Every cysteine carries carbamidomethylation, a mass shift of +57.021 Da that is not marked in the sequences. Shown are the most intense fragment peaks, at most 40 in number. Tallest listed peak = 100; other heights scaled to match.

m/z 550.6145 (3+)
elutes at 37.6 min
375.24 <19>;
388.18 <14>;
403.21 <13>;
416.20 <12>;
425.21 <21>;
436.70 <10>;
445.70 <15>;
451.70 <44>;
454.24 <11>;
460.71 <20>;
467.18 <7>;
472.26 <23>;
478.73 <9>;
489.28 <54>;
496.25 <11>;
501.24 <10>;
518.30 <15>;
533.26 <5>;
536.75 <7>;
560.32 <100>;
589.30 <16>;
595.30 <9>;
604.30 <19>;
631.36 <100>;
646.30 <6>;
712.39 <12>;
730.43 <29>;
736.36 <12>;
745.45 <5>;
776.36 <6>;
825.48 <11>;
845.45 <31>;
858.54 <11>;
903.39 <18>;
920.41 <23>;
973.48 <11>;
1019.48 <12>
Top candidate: QSLNPLQDVAANISR + an aluminium ion in place of three protons (+23.958 Da) (site open)
Posterior probability: 40%
Not ruled out: none
Observed mass: 1648.822 Da
Ion assignments: [(472.26, "y4-17"), (489.28, "y4"), (560.32, "y5"), (595.30, "y11-18^2+"), (604.30, "y11^2+"), (631.36, "y6"), (730.43, "y7"), (903.39, "b8-17"), (920.41, "b8"), (1019.48, "b9")]

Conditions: The biological source of the sample is Arabidopsis thaliana. Sample details: strain: Col-0; time: 2.5 weeks growth; medium: soil, 16 hour photoperiod. Digestion of the proteins employed trypsin. Mass spectrometer used: Q Exactive.